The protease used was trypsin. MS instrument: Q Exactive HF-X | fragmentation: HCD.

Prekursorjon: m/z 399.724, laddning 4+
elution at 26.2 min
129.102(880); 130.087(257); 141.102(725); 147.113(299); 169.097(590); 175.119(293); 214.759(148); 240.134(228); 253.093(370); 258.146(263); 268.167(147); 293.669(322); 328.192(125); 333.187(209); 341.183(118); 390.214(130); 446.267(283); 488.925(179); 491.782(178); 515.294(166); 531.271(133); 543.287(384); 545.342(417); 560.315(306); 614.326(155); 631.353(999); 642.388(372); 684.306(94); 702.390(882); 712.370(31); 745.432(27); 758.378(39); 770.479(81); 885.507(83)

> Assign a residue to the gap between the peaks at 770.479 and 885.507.
The distance between the peaks is 115.028, which fits the residue mass of aspartate (D), 115.027.

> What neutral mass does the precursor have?
Evaluating 4 × (m/z − 1.00728) gives 1594.867 Da.

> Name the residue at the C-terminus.
Lysine (K)

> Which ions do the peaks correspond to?
129.102 (y1-H2O+) | 543.287 (b5+) | 642.388 (y6+) | 147.113 (y1+) | 446.267 (y4+) | 258.146 (y2-H2O+) | 130.087 (y1-NH3+) | 491.782 (y9++) | 515.294 (a5+) | 614.326 (b6+) | 268.167 (internal PVA) | 328.192 (y9+++) | 341.183 (internal PDK) | 885.507 (y8+) | 770.479 (y7+)

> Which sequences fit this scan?
1) ALRDSAPDKPVAVEK [secure, 99%]

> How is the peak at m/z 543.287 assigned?
Identity of m/z 543.287: b5+ - the first 5 residues (ALRDS), charge 1+.

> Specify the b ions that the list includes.
b5 and b6.

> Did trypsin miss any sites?
1 missed: after R3.

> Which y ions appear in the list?
y1, y4, y6, y7, y8 and y9.